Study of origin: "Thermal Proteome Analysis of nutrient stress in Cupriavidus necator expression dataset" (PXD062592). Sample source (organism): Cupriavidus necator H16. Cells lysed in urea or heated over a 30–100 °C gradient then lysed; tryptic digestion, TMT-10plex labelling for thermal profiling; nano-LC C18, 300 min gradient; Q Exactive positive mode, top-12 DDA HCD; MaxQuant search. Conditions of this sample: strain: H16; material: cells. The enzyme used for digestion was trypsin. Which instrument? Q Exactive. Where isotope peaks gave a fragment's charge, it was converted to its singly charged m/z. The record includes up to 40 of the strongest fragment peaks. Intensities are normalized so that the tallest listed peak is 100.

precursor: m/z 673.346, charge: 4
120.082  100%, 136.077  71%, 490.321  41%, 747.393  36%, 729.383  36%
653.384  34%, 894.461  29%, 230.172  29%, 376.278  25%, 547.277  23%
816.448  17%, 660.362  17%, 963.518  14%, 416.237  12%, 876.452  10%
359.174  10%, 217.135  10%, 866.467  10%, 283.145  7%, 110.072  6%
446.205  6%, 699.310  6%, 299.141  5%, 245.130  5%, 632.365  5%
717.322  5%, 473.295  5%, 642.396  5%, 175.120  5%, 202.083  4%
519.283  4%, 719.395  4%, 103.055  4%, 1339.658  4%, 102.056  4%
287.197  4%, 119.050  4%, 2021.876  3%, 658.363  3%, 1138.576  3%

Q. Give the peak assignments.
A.
- 376.28: y1 +K(+229.16)
- 490.32: y2 +N
- 653.38: y3 +Y
- 816.45: y4 +Y
- 963.52: y5 +F
- 416.24: b2 +(+229.16)-GE
- 547.28: b3 +M
- 660.36: b4 +L
- 747.39: b5 +S
- 894.46: b6 +F
- 1138.58: b8 +PF
- 1339.66: b10 +NS
- 473.30: y2-NH3
- 729.38: b5-H2O
- 876.45: b6-H2O
- 519.28: a3
- 632.37: a4
- 719.40: a5
- 866.47: a6
- 202.08: int. NS
- 217.14: int. FP-CO
- 245.13: int. FP
- 359.17: int. PFN
- 446.21: int. PFNS
- 102.06: immonium E
- 120.08: immonium F
- 136.08: immonium Y
- 230.17: tag ion

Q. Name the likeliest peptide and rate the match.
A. (+229.16)-GEMLSFPFNSSTTVFYYNK(+229.16)
Match probability: 0.99

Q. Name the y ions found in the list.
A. y1, y2, y3, y4 and y5.

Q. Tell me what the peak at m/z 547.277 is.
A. The peak at m/z 547.277 is the ion b3, which here means the first 3 residues (GEM), charge 1+.

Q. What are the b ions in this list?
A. b2, b3, b4, b5, b6, b8 and b10.

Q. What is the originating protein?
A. sn-glycerol-3-phosphate-binding periplasmic protein UgpB (ugpB, Q0K995), residues 135 to 153.